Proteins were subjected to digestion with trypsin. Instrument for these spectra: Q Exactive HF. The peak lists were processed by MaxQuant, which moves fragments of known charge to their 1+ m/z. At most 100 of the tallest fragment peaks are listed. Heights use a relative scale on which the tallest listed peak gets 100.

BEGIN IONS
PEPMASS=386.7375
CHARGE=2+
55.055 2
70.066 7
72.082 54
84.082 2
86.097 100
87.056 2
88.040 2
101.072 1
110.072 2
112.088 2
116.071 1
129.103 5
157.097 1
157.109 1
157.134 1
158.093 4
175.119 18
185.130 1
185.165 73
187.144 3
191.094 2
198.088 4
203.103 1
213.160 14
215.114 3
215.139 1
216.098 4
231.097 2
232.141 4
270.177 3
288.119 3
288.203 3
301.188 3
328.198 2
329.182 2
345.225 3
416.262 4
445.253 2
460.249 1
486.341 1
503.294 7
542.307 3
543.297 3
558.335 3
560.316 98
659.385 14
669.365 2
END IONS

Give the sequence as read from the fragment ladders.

For the precursor at m/z 386.7375 in charge state 2+, the neutral mass is 771.460 Da.

In the y series, reading runs from the C-terminus and begins at water plus a proton (19.018):
y1 175.119: +156.101 = R
y2 232.141: +57.022 = G
y3 345.225: +113.084 = L/I
y4 416.262: +71.037 = A
y5 503.294: +87.032 = S
y6 560.316: +57.022 = G
y7 659.385: +99.069 = V
Subtracting the last y ion from MH+: 113.08 = L/I

This spectrum was matched to LVGSAIGR, which has a computed mass of 771.460 Da. The masses do not tell L from I, so that choice is not read from the ladders.

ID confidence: confident
Peak labels: y1 175.119, y2 232.141, y3 345.225, y4 416.262, y5 503.294, y6 560.316, y7 659.385, b2 213.160, y1-H2O 157.109, y1-NH3 158.093, y2-NH3 215.114, y3-NH3 328.198, y6-H2O 542.307, a2 185.165, internal VG-CO 129.103, internal VG 157.097, internal AI-CO 157.134, internal AI 185.130, internal GSA-H2O 198.088, internal GSA 216.098, internal GSAI 329.182, Imm-V 72.082, Imm-L/I 86.097, Imm-R-NH3 112.088